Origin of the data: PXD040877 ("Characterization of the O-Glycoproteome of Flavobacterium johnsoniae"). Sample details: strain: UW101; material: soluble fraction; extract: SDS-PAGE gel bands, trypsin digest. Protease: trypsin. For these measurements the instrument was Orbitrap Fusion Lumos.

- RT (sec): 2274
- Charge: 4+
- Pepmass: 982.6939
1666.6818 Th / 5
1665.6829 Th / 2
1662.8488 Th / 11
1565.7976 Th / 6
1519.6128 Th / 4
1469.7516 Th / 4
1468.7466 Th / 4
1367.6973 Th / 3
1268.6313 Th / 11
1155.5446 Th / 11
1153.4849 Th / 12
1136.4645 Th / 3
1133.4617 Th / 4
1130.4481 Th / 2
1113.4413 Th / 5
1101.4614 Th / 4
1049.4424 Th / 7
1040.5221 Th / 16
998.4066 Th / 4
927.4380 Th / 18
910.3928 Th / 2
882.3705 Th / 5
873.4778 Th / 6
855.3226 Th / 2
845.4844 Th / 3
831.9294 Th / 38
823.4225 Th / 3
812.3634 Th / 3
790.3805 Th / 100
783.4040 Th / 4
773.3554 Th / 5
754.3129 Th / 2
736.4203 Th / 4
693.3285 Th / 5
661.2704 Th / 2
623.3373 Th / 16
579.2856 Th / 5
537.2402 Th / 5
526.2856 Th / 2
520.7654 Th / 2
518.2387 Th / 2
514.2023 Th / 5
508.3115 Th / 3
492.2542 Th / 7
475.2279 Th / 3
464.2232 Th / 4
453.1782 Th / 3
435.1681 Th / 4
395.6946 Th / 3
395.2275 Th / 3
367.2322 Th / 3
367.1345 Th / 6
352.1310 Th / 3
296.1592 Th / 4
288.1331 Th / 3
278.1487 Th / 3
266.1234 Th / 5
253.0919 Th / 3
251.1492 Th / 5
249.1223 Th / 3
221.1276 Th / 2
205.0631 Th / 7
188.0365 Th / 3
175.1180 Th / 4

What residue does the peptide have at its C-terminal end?
Arginine (R).

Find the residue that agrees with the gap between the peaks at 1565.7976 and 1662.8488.
gap=97.0512; residue=proline (P); residue mass=97.0528

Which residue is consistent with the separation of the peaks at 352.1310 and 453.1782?
Gap 101.0472: threonine (T), residue mass 101.0477.

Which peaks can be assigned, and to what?
175.1180 y1 +R, 492.2542 y4 +PGY, 579.2856 y5 +S, 693.3285 y6 +N, 790.3805 y7 +P, 395.6946 y7^2, 927.4380 y8 +H, 464.2232 y8^2, 1040.5221 y9 +L, 520.7654 y9^2, 1155.5446 y10 +D, 1268.6313 y11 +L, 1367.6973 y12 +V, 1468.7466 y13 +T, 1565.7976 y14 +P, 783.4040 y14^2, 1662.8488 y15 +P, 831.9294 y15^2, 205.0631 b2 +GM[Oxidation], 352.1310 b3 +F, 453.1782 b4 +T, 998.4066 b9, 1113.4413 b10 +D, 1133.4617 b20^2, 475.2279 y4-NH3, 773.3554 y7-NH3, 823.4225 y15-NH3^2, 288.1331 b3-CH4SO, 435.1681 b4-H2O, 1049.4424 b10-CH4SO, 661.2704 b12-H2O^2, 1665.6829 b15-CH4SO, 221.1276 FT-CO internal, 249.1223 FT internal, 251.1492 LH internal, 253.0919 HD internal, 266.1234 QH internal, 278.1487 PPT-H2O internal, 296.1592 PPT internal, 367.1345 GGHD internal, 395.2275 PPTV internal, 508.3115 PPTVL internal, 526.2856 PTVLD internal, 623.3373 PPTVLD internal, 754.3129 PEDFQH internal, 1469.7516 y13 isotope

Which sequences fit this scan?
{"GM[Oxidation]FTFFGGHDPEDFQHQVGDPPTVLDLHPNSPGYR": "99%"}

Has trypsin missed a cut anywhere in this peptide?
None were missed.

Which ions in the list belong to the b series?
b2, b3, b4, b9, b10 and b20.

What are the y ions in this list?
y1, y4, y5, y6, y7, y8, y9, y10, y11, y12, y13, y14 and y15.